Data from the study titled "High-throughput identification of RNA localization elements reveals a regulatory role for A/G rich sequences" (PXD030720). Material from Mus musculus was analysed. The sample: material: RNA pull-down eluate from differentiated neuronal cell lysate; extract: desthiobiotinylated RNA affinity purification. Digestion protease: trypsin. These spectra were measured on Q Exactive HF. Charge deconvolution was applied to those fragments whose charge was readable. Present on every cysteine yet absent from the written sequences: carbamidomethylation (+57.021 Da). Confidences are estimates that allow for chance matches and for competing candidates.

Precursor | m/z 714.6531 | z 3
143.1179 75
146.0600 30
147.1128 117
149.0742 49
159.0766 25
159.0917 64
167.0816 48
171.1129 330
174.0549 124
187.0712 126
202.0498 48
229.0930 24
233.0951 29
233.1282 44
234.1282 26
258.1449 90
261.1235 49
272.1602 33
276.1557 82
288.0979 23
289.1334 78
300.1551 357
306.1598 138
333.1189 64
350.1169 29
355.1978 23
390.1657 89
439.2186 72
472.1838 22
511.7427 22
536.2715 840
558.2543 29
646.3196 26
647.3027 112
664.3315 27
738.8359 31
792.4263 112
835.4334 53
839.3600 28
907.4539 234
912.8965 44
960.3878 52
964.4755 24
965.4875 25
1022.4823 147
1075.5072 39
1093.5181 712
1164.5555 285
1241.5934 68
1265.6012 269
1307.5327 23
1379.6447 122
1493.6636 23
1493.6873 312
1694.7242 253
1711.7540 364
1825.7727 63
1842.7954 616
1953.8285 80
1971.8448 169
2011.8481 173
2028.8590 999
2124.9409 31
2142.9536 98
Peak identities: y17 = 2028.8590; y4 = 536.2715; y9 = 1093.5181; y15 = 1842.7954; y14 = 1711.7540; b3 = 300.1551; b2 = 171.1129; y13 = 1493.6873; y10 = 1164.5555; y11 = 1265.6012; y14-NH3 = 1694.7242; y7 = 907.4539; y17-NH3 = 2011.8481; y16 = 1971.8448; y8 = 1022.4823; GE internal = 187.0712; y12 = 1379.6447; y1 = 147.1128; y6 = 792.4263; y5-NH3 = 647.3027; y2-H2O = 258.1449; PYE internal = 390.1657; y2 = 276.1557; y16-H2O = 1953.8285; a2 = 143.1179; y3 = 439.2186; immonium W = 159.0917; W[Dioxidation]N internal = 333.1189; y15-NH3 = 1825.7727; b8-H2O = 960.3878; PY internal = 261.1235; PY-CO internal = 233.1282; y15-H2O²⁺ = 912.8965; y9-H2O = 1075.5072; a3 = 272.1602; y13-NH3²⁺ = 738.8359; MW[Dioxidation] internal = 350.1169; y5 = 664.3315; y5-H2O = 646.3196; GE-CO internal = 159.0766; NN internal = 229.0930; y8²⁺ = 511.7427
Peptide call: LGEMW[Dioxidation]NNTAADDKQPYEK
Confidence: 0.85
Share of listed intensity explained: 88% | Bond coverage: 17 of 17 | Protein match: High mobility group protein B1 (Hmgb1, P63158) | Residues: 129-146 | Precursor neutral mass: 2140.937 Da | Residues the ladder does not order: none